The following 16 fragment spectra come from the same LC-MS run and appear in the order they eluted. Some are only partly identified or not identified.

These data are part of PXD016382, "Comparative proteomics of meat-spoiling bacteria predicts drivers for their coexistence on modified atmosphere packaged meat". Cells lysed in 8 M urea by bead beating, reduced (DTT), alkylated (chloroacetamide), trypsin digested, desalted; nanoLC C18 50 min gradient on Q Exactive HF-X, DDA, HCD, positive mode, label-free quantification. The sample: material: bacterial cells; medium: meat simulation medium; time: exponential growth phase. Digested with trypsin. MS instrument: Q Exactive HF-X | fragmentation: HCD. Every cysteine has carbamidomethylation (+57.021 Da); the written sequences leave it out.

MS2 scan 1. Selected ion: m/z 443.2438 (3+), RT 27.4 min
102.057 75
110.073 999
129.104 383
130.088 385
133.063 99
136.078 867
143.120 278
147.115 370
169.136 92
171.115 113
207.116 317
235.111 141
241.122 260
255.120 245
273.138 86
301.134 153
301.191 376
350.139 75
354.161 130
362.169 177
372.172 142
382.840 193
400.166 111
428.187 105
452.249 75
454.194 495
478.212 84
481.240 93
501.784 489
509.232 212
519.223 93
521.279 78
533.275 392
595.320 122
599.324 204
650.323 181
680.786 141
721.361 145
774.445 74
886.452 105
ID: KNNLEPVSSSPR (low, 60%)
Annotated peaks: y5 (533.275) | b5 (599.324)

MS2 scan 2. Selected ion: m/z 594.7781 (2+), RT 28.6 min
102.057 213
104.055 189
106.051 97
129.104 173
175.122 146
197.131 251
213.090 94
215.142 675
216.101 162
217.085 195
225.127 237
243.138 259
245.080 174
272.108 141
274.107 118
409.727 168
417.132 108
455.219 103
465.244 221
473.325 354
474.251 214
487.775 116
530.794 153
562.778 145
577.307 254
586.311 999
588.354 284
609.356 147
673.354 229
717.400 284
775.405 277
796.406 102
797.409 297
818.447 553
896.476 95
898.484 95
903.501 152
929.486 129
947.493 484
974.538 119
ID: DEDGVTHM[Oxidation]LR (high, 90%)
Calculated mass: 1187.5241 Da | From protein: tRNA-specific 2-thiouridylase MnmA (mnmA, A0A5F0N084)
Annotated peaks: imm(M) (104.055) | y1 (175.122) | a2 (217.085) | b2 (245.080) | b4 (417.132) | y5 (673.354)

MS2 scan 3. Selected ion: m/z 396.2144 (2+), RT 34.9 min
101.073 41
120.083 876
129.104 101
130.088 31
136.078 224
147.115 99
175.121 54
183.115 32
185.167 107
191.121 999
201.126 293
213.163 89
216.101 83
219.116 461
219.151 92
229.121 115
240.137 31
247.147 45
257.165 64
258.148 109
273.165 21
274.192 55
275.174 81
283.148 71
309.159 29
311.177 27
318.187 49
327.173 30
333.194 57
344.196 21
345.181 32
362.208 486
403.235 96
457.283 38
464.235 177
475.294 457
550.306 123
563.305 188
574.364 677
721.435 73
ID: DLVMSAR (high, 85%)
Calculated mass: 790.4007 Da
Annotated peaks: y1 (175.121) | a2 (201.126) | b2 (229.121) | y3 (333.194) | y4 (464.235) | y5 (563.305)

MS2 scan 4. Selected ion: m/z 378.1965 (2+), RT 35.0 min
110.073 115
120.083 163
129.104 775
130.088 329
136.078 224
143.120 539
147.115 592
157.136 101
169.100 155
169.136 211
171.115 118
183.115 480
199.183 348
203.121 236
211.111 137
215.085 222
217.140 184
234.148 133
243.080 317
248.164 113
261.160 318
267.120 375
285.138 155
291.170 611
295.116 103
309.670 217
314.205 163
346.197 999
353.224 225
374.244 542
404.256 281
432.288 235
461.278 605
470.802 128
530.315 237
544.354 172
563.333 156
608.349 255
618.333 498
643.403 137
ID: M[Oxidation]FGLGSK (very high, 99%)
Calculated mass: 754.3684 Da | From protein: Cell shape-determining protein MreB (mreB, A0A2R8A132)
Annotated peaks: imm(F) (120.083) | y1-H2O (129.104) | y1-NH3 (130.088) | y1 (147.115) | y2 (234.148) | a2 (267.120) | y3 (291.170) | b2 (295.116) | p-CH4SO 2+ (346.197) | y4 (404.256) | y5 (461.278) | y6 (608.349)

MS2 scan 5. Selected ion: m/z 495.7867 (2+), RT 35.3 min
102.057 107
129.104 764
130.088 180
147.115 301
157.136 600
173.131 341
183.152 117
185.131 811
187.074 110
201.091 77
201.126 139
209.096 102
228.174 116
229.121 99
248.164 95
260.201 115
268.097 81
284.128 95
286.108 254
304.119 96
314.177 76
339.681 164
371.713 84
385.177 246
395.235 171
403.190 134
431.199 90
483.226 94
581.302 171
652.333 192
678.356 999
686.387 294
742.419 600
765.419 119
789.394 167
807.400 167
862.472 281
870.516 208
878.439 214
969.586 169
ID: KPIFAVCR (high, 90%)
Calculated mass: 989.5481 Da
Annotated peaks: y5 (652.333) | y6 (765.419) | y7 (862.472)

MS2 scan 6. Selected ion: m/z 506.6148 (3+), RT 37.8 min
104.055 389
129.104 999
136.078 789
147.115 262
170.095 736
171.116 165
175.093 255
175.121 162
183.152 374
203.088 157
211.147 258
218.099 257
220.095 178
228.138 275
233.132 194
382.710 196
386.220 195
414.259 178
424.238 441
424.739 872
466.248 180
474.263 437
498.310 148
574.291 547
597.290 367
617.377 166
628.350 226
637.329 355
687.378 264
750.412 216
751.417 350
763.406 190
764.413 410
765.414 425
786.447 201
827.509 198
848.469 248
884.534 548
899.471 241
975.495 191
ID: MAVIKPEM[Oxidation]DVIQK (high, 90%)
Calculated mass: 1516.7993 Da | From protein: Membrane protein insertase YidC (yidC, A0AAW8R8J6)
Annotated peaks: imm(M) (104.055) | y1 (147.115) | a2 (175.093) | b2 (203.088) | b7-H2O (751.417) | y8 (975.495)

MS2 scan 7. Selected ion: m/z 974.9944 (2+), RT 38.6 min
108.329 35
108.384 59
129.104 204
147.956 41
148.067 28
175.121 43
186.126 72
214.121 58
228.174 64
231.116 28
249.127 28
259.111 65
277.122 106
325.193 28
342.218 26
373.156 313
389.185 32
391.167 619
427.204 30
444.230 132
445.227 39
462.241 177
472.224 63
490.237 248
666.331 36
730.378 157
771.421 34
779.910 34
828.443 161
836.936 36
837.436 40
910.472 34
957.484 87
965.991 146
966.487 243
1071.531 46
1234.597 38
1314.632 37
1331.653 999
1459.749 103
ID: EFNVKPYNEGPNTGNLR (very high, 99%)
Calculated mass: 1947.9439 Da
Annotated peaks: y1 (175.121) | NV-CO internal (186.126) | NV internal (214.121) | VK internal (228.174) | a2 (249.127) | b2-H2O (259.111) | b2 (277.122) | NVK internal (342.218) | b3-H2O (373.156) | b3 (391.167) | a4 (462.241) | b4-H2O (472.224) | b4 (490.237) | y12 2+ (666.331) | y13 2+ (730.378) | y7 (771.421) | y14 2+ (779.910) | y8 (828.443) | y15 2+ (836.936) | y15 2+ isotope (837.436) | y16 2+ (910.472) | y9 (957.484) | p-H2O 2+ (965.991) | p-NH3 2+ (966.487) | y10 (1071.531) | y11 (1234.597) | y12-NH3 (1314.632) | y12 (1331.653) | y13 (1459.749)

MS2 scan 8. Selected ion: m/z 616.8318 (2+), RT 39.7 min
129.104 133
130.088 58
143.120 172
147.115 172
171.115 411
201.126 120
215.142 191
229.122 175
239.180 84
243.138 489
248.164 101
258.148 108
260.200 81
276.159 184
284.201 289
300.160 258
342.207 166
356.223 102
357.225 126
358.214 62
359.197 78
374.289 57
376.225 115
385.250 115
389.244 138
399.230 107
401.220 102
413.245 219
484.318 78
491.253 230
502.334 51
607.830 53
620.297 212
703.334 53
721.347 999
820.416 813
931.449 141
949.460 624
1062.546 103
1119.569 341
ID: LGLEVTEDQTK (very high, 99%)
Calculated mass: 1231.6296 Da
Annotated peaks: y1-H2O (129.104) | y1-NH3 (130.088) | a2 (143.120) | y1 (147.115) | b2 (171.115) | VT internal (201.126) | LE-CO internal (215.142) | EV internal (229.122) | LE internal (243.138) | y2 (248.164) | b3 (284.201) | GLE internal (300.160) | LEV internal (342.207) | y3-H2O (358.214) | y3-NH3 (359.197) | y3 (376.225) | a4 (385.250) | GLEV internal (399.230) | b4 (413.245) | y4 (491.253) | p-H2O 2+ (607.830) | y5 (620.297) | y6-H2O (703.334) | y6 (721.347) | y7 (820.416) | y8-H2O (931.449) | y8 (949.460) | y9 (1062.546) | y10 (1119.569)

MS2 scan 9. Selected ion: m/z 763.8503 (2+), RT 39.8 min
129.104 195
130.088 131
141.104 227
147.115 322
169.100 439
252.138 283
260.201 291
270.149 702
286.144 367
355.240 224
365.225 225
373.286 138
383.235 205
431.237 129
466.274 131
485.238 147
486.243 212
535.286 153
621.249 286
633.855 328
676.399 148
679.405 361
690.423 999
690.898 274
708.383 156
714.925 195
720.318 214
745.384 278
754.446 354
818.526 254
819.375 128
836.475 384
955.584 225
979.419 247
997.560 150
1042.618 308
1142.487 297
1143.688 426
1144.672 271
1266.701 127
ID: VGEVYCVVGCGGDR (high, 90%)
Calculated mass: 1525.6653 Da | From protein: UDP-N-acetylmuramoyl-L-alanyl-D-glutamate--2,6-diaminopimelate ligase (murE, A0AAW8RCS5)
Annotated peaks: a2 (129.104) | b3 (286.144) | y6 (621.249) | y7 (720.318) | y9 (979.419) | y10 (1142.487)

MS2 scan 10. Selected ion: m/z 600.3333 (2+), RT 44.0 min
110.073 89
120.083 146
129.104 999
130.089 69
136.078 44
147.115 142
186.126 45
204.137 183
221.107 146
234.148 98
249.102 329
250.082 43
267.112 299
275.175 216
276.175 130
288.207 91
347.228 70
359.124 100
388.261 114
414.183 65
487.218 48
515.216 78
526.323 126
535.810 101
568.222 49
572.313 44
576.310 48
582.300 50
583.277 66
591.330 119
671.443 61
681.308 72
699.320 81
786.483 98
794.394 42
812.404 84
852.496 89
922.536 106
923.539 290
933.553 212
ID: EHFDGLIIAGK (very high, 99%)
Calculated mass: 1198.6346 Da
Annotated peaks: imm(H) (110.073) | imm(F) (120.083) | y1-H2O (129.104) | y1-NH3 (130.089) | y1 (147.115) | y2-H2O (186.126) | y2 (204.137) | b2-H2O (249.102) | b2 (267.112) | y3 (275.175) | y4 (388.261) | b3 (414.183) | y10 2+ (535.810) | b5-H2O (568.222) | p-H2O 2+ (591.330) | b6-H2O (681.308) | b6 (699.320) | y8 (786.483) | b7-H2O (794.394) | b7 (812.404) | y9 (933.553)

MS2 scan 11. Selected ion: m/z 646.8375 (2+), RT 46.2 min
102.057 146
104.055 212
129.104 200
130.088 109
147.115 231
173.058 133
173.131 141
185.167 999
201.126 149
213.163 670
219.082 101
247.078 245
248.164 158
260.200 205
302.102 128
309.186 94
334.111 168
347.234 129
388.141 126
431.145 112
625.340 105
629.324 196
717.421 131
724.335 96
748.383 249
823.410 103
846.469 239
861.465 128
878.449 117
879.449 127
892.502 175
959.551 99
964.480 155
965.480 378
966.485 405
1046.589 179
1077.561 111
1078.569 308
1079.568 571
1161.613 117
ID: MDSLEQELVTK (high, 90%)
Calculated mass: 1291.6330 Da | From protein: Lipopolysaccharide assembly protein A domain-containing protein (CKN69_07545, A0A7Z8CY34)
Annotated peaks: imm(E) (102.057) | imm(M) (104.055) | y1-H2O (129.104) | y1-NH3 (130.088) | y1 (147.115) | a2 (219.082) | b2 (247.078) | y2 (248.164) | b3 (334.111) | y3 (347.234) | y6 (717.421) | y7 (846.469) | y8 (959.551) | y9 (1046.589) | y10 (1161.613)

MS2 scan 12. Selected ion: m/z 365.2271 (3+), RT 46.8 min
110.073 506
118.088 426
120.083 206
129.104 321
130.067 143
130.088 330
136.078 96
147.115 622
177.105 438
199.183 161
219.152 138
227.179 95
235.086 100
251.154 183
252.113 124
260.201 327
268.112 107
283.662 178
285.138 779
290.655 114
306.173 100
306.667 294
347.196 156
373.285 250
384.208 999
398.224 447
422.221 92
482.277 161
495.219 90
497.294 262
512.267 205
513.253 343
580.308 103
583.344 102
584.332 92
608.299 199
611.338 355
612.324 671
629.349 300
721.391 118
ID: LNHGWILLK (very high, 99%)
Calculated mass: 1092.6444 Da
Annotated peaks: imm(H) (110.073) | y1-H2O (129.104) | y1-NH3 (130.088) | y1 (147.115) | y2 (260.201) | y3 (373.285) | b4 (422.221) | y8-NH3 2+ (482.277) | NHGW internal (495.219) | a5 (580.308) | b5 (608.299) | b6 (721.391)

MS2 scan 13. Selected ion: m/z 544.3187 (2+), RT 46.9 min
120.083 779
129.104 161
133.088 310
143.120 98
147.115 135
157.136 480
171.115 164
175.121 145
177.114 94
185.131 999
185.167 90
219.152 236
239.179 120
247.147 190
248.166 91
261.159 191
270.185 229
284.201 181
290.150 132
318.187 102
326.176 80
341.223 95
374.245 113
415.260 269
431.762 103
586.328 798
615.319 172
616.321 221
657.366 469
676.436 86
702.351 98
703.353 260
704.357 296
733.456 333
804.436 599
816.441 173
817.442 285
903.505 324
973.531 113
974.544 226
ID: IAVFAPDINK (very high, 99%)
Calculated mass: 1086.6073 Da | From protein: DNA polymerase III subunit alpha (CKN69_10565, A0A7Z8CY54)
Annotated peaks: imm(F) (120.083) | y1-H2O (129.104) | AV-CO internal (143.120) | y1 (147.115) | a2 (157.136) | AV internal (171.115) | b2 (185.131) | VF-CO internal (219.152) | VF internal (247.147) | y2 (261.159) | b3 (284.201) | AVF internal (318.187) | PDI internal (326.176) | y3 (374.245) | y5 (586.328) | y6 (657.366) | y7 (804.436) | y8 (903.505) | y9 (974.544)

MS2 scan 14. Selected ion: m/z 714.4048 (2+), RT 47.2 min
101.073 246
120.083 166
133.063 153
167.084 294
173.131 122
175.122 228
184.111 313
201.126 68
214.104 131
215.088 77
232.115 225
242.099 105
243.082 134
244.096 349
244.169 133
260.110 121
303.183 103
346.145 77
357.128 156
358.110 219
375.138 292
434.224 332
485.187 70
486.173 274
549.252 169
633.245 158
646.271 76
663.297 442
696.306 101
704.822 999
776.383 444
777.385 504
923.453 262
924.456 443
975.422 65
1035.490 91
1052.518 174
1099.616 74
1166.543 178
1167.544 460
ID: SLQSEEIALNVPK (high, 90%)
Calculated mass: 1426.7668 Da | From protein: Cobalt ABC transporter ATP-binding protein (CKN69_09160, A0A7Z8G503)
Annotated peaks: a2 (173.131) | b2 (201.126) | y2 (244.169) | y10 (1099.616)

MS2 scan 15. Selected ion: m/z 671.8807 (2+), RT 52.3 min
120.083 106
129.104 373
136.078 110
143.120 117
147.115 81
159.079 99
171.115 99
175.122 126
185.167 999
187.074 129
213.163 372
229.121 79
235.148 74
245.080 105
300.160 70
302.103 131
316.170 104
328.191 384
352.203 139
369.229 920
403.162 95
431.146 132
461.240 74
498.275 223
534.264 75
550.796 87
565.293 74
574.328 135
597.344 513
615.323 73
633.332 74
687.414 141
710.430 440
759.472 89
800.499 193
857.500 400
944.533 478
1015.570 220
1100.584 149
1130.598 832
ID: VIDASFIVEPPR (very high, 99%)
Calculated mass: 1341.7293 Da | From protein: Enoyl-CoA hydratase (CKN69_08345, A0A2R7ZZ70)
Annotated peaks: imm(F) (120.083) | AS internal (159.079) | y1 (175.122) | a2 (185.167) | DA internal (187.074) | b2 (213.163) | ID internal (229.121) | IDA internal (300.160) | b3 (328.191) | y3-NH3 (352.203) | y3 (369.229) | y4 (498.275) | y5 (597.344) | b6-H2O (615.323) | b6 (633.332) | y6 (710.430) | y7 (857.500) | y8 (944.533) | y9 (1015.570) | y10 (1130.598)

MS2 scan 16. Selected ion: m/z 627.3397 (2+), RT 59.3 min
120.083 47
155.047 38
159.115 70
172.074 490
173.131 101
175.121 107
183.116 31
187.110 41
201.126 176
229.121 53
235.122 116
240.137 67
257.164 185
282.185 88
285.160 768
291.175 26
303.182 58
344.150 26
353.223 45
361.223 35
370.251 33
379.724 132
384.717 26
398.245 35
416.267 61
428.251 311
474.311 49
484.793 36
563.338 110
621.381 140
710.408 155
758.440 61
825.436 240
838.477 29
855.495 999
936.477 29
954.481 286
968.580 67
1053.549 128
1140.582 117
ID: LSVEDFFIQR (very high, 99%)
Calculated mass: 1252.6452 Da | From protein: HTH araC/xylS-type domain-containing protein (CKN69_03295, A0A7Z8D2A5)
Annotated peaks: imm(F) (120.083) | a2 (173.131) | y1 (175.121) | b2-H2O (183.116) | b2 (201.126) | b3-H2O (282.185) | y2 (303.182) | VED internal (344.150) | y3 (416.267) | y4 (563.338) | y5 (710.408) | y6 (825.436) | y7-H2O (936.477) | y7 (954.481) | y8 (1053.549) | y9 (1140.582)